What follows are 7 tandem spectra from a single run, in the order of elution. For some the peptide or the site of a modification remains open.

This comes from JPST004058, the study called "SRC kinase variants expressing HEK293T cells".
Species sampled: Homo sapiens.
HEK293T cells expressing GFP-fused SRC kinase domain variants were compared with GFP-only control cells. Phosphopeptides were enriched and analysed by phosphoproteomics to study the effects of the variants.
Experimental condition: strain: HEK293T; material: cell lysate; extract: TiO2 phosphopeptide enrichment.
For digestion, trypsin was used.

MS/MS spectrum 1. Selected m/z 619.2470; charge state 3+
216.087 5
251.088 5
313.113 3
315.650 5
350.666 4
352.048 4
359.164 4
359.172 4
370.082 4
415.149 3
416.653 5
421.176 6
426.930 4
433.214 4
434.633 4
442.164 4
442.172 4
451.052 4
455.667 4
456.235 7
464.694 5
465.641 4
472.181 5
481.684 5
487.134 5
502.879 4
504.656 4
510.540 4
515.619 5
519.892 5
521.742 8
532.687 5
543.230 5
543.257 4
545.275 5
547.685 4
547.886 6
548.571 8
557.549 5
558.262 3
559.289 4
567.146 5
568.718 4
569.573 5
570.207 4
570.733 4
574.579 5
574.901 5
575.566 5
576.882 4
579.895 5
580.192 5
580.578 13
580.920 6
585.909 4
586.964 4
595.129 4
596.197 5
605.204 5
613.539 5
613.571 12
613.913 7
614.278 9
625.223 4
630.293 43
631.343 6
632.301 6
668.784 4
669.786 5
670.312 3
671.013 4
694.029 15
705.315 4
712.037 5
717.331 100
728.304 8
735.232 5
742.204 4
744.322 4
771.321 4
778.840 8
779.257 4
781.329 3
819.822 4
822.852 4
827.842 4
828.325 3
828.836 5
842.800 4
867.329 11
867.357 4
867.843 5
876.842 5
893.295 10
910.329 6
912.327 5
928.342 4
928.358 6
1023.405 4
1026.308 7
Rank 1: NSS[Phospho]DQEGNNISSSSGHR - medium, 75%; or NS[Phospho]SDQEGNNISSSSGHR - very low, 25%
Fragment matches (best match): 315.650 (y(6)(2+)), 352.048 (b(3)-NH3), 359.164 (y(7)(2+)), 456.235 (y(4)), 543.257 (y(5)), 558.262 (y(11)(2+)), 595.129 (b(5)-NH3), 613.571 (precursor-NH3(3+)), 614.278 (y(12)-NH3(2+)), 630.293 (y(6)), 717.331 (y(7)), 744.322 (y(14)(2+)), 778.840 (y(15)-H3PO4(2+)), 827.842 (y(15)(2+)), 928.342 (b(9)-H3PO4), 928.358 (precursor(2+)), 1026.308 (b(9))

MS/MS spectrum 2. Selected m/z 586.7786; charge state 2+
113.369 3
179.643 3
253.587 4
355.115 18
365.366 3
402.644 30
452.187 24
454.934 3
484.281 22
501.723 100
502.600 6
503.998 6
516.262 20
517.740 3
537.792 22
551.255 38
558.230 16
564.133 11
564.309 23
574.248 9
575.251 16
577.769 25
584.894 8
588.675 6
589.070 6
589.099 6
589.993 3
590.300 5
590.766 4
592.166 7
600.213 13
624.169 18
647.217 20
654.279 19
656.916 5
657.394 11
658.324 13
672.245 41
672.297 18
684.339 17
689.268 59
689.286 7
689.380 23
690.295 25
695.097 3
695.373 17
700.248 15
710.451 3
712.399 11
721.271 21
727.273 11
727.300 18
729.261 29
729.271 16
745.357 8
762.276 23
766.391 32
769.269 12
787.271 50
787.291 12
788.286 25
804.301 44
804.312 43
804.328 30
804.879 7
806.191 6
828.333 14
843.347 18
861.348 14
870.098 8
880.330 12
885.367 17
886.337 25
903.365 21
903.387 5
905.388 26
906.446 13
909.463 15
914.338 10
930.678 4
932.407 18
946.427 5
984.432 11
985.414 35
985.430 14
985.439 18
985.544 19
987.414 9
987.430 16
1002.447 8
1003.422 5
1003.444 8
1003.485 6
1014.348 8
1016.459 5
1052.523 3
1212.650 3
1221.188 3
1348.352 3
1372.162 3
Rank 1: AVVVDDY[Phospho]RR - high, 99%
Mass error: +3.4 ppm
Fragment matches: 452.187 (y(6)(2+)), 484.281 (b(5)), 501.723 (y(7)(2+)), 537.792 (precursor-H3PO4(2+)), 551.255 (y(8)(2+)), 574.248 (y(3)), 577.769 (precursor-H2O(2+)), 672.245 (y(4)-NH3), 689.268 (y(4)), 787.271 (y(5)-NH3), 804.301 (y(5)), 885.367 (y(6)-H2O), 886.337 (y(6)-NH3), 903.365 (y(6)), 984.432 (y(7)-H2O), 985.414 (y(7)-NH3), 1002.447 (y(7)), 1003.444 (y(7) 13C)

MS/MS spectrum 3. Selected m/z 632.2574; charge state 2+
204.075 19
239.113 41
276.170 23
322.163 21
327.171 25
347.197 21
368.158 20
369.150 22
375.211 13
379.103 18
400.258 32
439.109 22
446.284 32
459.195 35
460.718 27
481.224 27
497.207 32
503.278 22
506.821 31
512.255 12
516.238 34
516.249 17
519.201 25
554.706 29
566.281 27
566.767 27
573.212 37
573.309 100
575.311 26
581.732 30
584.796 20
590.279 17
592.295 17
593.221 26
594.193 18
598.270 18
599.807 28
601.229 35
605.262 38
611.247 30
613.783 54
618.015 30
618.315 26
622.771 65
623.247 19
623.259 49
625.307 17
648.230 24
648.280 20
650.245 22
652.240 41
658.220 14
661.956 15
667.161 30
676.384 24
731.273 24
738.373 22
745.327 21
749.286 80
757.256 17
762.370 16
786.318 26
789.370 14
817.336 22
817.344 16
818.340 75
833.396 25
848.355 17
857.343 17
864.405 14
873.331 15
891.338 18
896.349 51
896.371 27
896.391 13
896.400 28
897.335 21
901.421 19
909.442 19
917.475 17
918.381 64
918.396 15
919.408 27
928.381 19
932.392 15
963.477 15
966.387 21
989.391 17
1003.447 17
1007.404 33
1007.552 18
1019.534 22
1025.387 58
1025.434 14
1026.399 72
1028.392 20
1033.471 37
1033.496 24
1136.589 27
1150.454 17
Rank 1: THEFTEY[Phospho]TR - high, 99%
Mass error: +2.7 ppm
Fragment matches: 239.113 (b(2)), 276.170 (y(2)), 368.158 (b(3)), 497.207 (b(4)-H2O), 519.201 (y(3)), 573.212 (y(8)-NH3(2+)), 581.732 (y(8)(2+)), 598.270 (b(5)-H2O), 623.247 (precursor-H2O(2+)), 648.230 (y(4)), 731.273 (y(5)-H2O), 745.327 (b(6)), 749.286 (y(5)), 896.349 (y(6)), 1007.404 (y(7)-H2O), 1025.387 (y(7)), 1026.399 (y(7) 13C)

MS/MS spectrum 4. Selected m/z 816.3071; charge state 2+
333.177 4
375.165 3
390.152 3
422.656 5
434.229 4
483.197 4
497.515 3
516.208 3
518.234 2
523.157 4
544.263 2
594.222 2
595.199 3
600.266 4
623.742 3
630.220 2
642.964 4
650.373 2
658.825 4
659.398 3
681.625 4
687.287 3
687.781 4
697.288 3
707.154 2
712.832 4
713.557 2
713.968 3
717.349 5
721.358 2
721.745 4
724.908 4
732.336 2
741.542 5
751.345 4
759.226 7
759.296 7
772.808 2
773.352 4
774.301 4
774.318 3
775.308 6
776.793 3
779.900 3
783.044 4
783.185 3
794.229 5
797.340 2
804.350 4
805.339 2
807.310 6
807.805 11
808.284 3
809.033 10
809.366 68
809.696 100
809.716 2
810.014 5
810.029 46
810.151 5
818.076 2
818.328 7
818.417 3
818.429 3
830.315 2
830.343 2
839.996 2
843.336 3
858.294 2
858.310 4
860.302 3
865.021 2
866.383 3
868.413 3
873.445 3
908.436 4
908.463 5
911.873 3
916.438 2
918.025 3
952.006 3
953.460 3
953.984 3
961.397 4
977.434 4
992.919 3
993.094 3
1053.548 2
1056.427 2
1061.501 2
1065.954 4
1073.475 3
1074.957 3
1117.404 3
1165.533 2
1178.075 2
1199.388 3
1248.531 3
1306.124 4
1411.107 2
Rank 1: DREDY[Phospho]VPY[Phospho]TGEK - fairly high, 85%; or DREDY[Phospho]VPYT[Phospho]GEK - very low, 5%
Mass error: +2.6 ppm
Fragment matches (best match): 333.177 (y(3)), 434.229 (y(4)), 516.208 (b(4)), 759.226 (b(5)), 774.301 (y(6)), 807.310 (precursor-H2O(2+)), 807.805 (precursor-NH3(2+)), 830.315 (a(6)), 858.310 (b(6))

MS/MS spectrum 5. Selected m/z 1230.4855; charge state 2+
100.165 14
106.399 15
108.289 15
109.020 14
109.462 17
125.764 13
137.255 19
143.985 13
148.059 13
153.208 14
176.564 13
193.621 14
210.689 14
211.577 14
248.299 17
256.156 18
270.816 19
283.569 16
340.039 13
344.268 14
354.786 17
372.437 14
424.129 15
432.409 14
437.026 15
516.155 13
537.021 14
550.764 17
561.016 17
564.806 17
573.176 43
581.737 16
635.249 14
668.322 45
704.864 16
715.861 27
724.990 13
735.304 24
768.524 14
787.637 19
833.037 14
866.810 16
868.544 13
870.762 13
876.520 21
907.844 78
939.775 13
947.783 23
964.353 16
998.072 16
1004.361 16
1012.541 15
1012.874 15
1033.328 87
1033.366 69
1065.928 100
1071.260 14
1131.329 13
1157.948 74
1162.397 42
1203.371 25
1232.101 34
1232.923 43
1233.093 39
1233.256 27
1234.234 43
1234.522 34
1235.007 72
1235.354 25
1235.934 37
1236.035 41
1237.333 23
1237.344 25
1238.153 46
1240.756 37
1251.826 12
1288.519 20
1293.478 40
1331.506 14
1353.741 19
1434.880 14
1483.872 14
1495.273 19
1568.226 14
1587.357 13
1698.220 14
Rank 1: AEEY[Phospho]TEETEEREESTTGFDK - low, 40%; or AEEYTEETEEREES[Phospho]TTGFDK - very low, 15%
Fragment matches (best match): 668.322 (y(6)), 1033.328 (b(8)), 1065.928 (y(17)(2+)), 1162.397 (b(9))

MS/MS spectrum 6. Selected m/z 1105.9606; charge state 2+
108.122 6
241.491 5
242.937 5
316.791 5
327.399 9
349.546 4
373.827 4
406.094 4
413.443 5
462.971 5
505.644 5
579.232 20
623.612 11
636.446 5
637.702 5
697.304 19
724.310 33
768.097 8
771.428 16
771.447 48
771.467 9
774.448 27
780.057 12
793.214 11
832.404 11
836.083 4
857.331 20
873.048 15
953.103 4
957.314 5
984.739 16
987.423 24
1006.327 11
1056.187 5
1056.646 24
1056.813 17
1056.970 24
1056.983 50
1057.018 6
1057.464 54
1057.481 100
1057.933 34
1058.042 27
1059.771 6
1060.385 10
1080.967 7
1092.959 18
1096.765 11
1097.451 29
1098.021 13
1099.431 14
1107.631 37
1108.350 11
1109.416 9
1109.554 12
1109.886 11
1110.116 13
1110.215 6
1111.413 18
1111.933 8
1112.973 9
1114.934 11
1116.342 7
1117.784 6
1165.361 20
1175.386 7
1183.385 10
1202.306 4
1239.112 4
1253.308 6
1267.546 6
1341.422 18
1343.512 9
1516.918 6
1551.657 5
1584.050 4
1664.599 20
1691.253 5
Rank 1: SAYQEYDSDS[Phospho]DVPEELKR - medium, 65%; or SAYQEYDS[Phospho]DSDVPEELKR - very low, 15%; or SAYQEY[Phospho]DSDSDVPEELKR - very low, 5%
Fragment matches (best match): 579.232 (b(5)), 771.428 (y(6)), 857.331 (b(7)), 1056.970 (precursor-H3PO4(2+)), 1057.464 (precursor-H3PO4(2+) 13C), 1097.451 (precursor-NH3(2+)), 1267.546 (y(10)), 1341.422 (b(11))

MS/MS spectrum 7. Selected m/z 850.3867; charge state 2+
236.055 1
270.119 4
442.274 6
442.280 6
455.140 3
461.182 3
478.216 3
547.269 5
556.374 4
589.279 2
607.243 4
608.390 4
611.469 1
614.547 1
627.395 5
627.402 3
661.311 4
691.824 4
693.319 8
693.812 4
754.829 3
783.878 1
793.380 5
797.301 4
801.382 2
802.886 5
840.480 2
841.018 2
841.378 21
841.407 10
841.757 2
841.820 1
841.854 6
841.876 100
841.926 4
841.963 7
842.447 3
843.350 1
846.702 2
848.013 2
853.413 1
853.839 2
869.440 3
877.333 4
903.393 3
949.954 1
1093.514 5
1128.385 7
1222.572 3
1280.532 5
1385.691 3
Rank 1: QWYESHY[Phospho]ALPLGR - fairly high, 90%
Mass error: +1.9 ppm
Fragment matches: 442.280 (y(4)), 461.182 (b(3)-NH3), 478.216 (b(3)), 547.269 (y(9)(2+)), 607.243 (b(4)), 693.319 (y(11)(2+)), 754.829 (b(12)-NH3(2+)), 801.382 (precursor-H3PO4(2+)), 841.378 (precursor-H2O(2+)), 841.876 (precursor-NH3(2+)), 869.440 (y(7)), 1093.514 (y(9)), 1128.385 (b(8)-NH3), 1222.572 (y(10))